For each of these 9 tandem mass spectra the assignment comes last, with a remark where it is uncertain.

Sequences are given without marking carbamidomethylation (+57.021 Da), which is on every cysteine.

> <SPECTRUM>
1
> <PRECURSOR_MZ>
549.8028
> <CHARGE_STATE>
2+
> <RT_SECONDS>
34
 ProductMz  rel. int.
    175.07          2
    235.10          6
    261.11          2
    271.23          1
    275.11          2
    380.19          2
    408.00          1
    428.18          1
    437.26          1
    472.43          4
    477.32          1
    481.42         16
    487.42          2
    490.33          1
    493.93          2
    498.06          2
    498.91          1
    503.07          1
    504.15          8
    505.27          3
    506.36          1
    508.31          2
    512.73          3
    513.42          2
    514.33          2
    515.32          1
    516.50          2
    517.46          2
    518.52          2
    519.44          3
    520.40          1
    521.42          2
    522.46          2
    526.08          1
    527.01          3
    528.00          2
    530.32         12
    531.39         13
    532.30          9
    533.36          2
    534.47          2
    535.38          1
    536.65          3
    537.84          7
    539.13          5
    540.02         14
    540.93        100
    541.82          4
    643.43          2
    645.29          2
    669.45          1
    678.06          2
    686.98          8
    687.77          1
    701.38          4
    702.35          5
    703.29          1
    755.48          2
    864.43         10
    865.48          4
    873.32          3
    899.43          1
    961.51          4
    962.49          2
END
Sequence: HPYTQALLR - tentative; HPYTQALIR - tentative
Leucine and isoleucine cannot be told apart here.
Peak annotations under the best match:
175.07 y1
235.10 b2
481.42 y8^2+
540.93 prec-18^2+
701.38 y6
864.43 y7
865.48 y7 isotope
961.51 y8
962.49 y8 isotope

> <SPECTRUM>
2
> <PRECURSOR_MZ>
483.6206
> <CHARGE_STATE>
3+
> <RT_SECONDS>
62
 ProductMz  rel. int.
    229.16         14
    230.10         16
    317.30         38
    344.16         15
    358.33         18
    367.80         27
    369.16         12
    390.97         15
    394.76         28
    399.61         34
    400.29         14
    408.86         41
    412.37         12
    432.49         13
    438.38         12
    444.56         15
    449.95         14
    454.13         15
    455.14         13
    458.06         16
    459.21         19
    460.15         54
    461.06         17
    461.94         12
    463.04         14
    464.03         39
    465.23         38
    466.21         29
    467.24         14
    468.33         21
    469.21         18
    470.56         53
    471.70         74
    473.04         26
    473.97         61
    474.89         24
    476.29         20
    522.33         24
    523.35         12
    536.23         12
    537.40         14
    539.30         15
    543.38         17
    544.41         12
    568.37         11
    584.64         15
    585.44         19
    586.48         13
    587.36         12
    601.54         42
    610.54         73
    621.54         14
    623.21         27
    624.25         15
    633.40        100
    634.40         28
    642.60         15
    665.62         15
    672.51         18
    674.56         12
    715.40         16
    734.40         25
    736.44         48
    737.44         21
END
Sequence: TQKPLFTPYLIK - good
Modifications: none | Chemical formula: C71H113N15O17 | Theoretical neutral mass: 1447.8439 Da | Explained intensity: 27%
Peak annotations:
230.10 b2
317.30 y5^2+
358.33 b6^2+ or b3
367.80 y6^2+
408.86 b7^2+
536.23 y4
568.37 b5
610.54 y10^2+
633.40 y5
634.40 y5 isotope
674.56 y11^2+
715.40 b6
734.40 y6

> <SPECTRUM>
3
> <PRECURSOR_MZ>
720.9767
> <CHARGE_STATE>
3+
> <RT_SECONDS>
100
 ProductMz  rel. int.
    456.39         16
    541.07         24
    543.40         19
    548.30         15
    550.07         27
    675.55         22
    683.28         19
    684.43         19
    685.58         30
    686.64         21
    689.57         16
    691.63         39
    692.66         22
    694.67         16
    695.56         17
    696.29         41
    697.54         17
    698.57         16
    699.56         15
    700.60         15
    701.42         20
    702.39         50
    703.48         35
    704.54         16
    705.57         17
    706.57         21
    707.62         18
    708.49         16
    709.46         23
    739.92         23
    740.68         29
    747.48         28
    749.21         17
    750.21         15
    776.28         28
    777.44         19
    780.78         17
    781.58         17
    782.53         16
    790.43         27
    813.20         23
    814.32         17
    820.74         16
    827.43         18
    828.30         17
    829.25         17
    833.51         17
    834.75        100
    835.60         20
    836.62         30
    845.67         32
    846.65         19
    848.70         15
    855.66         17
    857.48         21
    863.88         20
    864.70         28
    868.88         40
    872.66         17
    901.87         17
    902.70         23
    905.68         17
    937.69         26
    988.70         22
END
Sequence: unassigned

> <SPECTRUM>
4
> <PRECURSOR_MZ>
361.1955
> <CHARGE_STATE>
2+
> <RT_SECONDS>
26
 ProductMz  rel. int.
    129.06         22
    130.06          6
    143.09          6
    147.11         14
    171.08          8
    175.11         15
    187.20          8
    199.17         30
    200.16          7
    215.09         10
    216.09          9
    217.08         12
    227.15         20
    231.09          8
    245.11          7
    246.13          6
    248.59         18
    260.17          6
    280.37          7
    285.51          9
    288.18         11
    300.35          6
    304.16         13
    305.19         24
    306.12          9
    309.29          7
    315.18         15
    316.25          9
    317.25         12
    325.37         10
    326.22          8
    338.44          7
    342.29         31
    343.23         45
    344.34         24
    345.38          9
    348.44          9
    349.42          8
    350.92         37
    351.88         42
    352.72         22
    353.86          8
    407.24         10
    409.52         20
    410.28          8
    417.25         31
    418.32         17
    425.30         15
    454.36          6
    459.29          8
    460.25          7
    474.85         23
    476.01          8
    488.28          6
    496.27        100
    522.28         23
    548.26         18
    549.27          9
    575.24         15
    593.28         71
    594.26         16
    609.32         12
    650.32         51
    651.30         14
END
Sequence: AGADFIK - good
Modifications: none | Chemical formula: C33H52N8O10 | Theoretical neutral mass: 720.3806 Da | Explained intensity: 28%
Peak annotations:
129.06 b2
147.11 y1
260.17 y2
315.18 b4
351.88 prec-18^2+
407.24 y3
522.28 y4
575.24 b6
593.28 y5
594.26 y5 isotope
650.32 y6
651.30 y6 isotope

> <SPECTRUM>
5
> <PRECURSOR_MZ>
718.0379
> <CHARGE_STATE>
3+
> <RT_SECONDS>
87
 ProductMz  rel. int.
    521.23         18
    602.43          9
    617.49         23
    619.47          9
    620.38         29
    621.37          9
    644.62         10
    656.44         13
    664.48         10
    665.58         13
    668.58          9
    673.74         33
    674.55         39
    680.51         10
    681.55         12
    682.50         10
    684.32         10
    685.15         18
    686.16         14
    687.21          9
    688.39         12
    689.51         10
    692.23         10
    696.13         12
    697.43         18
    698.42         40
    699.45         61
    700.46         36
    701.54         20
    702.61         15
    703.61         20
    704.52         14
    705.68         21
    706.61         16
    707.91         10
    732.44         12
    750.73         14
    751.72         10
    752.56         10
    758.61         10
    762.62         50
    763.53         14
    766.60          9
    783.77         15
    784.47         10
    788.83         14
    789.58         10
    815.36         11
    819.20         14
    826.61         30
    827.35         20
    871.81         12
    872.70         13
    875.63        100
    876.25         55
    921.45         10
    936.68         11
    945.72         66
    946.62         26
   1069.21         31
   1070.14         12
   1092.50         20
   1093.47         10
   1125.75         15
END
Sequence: not identified

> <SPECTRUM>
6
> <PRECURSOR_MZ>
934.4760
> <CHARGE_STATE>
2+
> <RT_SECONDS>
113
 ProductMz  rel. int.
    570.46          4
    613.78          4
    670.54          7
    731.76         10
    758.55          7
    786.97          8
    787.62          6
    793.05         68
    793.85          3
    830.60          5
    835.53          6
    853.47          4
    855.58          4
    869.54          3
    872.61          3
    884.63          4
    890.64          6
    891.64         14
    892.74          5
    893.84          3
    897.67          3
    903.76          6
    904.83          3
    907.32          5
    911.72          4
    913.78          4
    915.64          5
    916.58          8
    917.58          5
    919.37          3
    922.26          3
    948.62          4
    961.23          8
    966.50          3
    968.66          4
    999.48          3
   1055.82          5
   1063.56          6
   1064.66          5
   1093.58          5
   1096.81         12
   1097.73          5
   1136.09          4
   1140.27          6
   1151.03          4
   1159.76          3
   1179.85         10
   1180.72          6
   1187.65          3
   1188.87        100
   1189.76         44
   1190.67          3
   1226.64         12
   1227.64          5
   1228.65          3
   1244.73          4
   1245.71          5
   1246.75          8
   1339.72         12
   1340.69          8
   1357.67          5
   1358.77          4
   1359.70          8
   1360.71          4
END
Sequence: unidentified

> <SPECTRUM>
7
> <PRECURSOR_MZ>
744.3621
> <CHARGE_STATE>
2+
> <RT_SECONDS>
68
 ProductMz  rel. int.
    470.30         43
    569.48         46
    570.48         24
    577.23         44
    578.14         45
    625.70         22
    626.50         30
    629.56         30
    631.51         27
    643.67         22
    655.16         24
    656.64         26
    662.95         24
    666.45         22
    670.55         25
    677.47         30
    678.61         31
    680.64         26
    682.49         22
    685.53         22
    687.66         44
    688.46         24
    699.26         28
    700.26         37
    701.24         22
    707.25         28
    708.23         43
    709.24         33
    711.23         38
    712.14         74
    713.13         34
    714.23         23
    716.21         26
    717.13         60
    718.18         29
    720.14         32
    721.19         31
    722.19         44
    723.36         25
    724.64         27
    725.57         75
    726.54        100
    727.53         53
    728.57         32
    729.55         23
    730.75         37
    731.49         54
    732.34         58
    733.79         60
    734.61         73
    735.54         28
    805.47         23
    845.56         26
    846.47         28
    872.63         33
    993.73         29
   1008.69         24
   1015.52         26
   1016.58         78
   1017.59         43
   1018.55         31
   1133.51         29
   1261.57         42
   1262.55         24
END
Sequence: unknown

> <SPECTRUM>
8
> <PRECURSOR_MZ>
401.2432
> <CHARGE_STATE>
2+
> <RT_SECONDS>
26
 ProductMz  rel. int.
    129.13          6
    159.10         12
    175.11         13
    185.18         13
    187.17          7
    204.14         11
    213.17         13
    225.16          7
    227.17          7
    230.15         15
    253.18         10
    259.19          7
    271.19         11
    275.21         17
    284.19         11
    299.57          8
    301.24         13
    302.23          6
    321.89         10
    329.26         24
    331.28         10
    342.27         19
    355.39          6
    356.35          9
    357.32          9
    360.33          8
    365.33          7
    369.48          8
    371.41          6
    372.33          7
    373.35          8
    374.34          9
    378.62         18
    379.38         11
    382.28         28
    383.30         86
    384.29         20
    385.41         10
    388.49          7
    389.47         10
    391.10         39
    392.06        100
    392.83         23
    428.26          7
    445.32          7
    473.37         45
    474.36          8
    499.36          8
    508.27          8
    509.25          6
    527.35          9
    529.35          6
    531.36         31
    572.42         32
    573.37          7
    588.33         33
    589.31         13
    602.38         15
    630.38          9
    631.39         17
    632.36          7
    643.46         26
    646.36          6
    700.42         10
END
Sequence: TGAVINVK - fair
Peak annotations:
129.13 y1-18
159.10 b2
230.15 b3
301.24 a4
329.26 b4
342.27 y3-18
360.33 y3
392.06 prec-18^2+
473.37 y4
474.36 y4 isotope
572.42 y5
573.37 y5 isotope
643.46 y6
700.42 y7

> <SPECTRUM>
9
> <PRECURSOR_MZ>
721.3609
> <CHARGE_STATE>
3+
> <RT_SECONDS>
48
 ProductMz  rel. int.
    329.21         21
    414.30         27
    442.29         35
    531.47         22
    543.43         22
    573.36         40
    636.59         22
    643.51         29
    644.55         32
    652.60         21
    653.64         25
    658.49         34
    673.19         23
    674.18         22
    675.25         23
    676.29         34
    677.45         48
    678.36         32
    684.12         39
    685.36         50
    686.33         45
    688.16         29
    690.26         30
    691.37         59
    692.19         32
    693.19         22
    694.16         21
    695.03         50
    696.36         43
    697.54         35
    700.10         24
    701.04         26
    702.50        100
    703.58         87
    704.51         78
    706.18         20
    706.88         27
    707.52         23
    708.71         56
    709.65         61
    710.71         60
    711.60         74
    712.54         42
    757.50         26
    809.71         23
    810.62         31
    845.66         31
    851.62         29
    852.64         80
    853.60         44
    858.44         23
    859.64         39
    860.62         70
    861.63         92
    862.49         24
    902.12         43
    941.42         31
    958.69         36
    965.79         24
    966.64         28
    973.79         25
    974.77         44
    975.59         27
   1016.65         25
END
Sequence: none found

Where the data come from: The study profiles the proteome of Salmonella enterica serovar Typhimurium cells infected with the giant phage SPN3US. It compares them with an uninfected culture at 20 minutes post infection. Each sample's gel lane was cut into six slices that were analysed separately. The protein sample was treated with trypsin for digestion. Acquisition was done on LTQ Orbitrap Velos. Fragments were measured at unit resolution, so match them within 0.5 m/z.